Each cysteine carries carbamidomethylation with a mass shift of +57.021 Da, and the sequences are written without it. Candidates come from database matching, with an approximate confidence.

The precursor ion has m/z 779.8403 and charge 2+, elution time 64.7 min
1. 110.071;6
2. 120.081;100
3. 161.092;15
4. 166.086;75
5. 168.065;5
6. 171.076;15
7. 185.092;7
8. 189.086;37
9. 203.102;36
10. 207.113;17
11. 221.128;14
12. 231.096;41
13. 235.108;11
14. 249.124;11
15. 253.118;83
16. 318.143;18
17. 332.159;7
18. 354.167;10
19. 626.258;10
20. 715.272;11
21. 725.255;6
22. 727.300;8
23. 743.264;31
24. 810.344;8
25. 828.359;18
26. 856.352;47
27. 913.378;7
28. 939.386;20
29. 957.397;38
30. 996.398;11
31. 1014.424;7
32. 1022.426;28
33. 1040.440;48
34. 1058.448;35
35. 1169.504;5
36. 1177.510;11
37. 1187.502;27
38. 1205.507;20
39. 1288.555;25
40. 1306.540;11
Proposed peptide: TEMEDHLTTFTSF
Reliability: very high
Mods: none
Precursor error: +0.2 ppm
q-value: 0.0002
Protein match: Peptide hydrolase (SMACR_01126, A0A8S8ZU21)
Protein positions: 115-127
Observed mass: 1557.666 Da
Peptide ends: one end was not made by the enzyme
Residues whose order the peaks leave open: T1-E2, M3-H6
Annotated peaks: 166.086 is y1, 253.118 is y2, 354.167 is y3, 231.096 is b2, 743.264 is b6, 856.352 is b7, 957.397 is b8, 1058.448 is b9, 1205.507 is b10, 1306.540 is b11, 235.108 is y2-H2O, 725.255 is b6-H2O, 939.386 is b8-H2O, 1040.440 is b9-H2O, 1187.502 is b10-H2O, 1288.555 is b11-H2O, 203.102 is a2, 715.272 is a6, 828.359 is a7, 161.092 is int TS-CO, 171.076 is int TS-H2O, 189.086 is int TS, 221.128 is int TF-CO, 249.124 is int TF, 110.071 is imm H, 120.081 is imm F

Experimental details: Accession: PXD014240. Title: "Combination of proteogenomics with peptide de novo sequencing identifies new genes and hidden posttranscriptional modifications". The sample comes from Sordaria macrospora. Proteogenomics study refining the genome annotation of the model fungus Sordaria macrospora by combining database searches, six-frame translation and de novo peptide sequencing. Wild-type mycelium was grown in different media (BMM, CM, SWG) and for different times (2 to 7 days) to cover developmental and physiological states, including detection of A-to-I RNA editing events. Sample details: strain: R19027 (wild type); genotype: wild type; genome: PRJNA391581; material: mycelium; time: 7 days; medium: BMM liquid medium; method: trypsin digestion, pH 8. The digest was prepared with trypsin.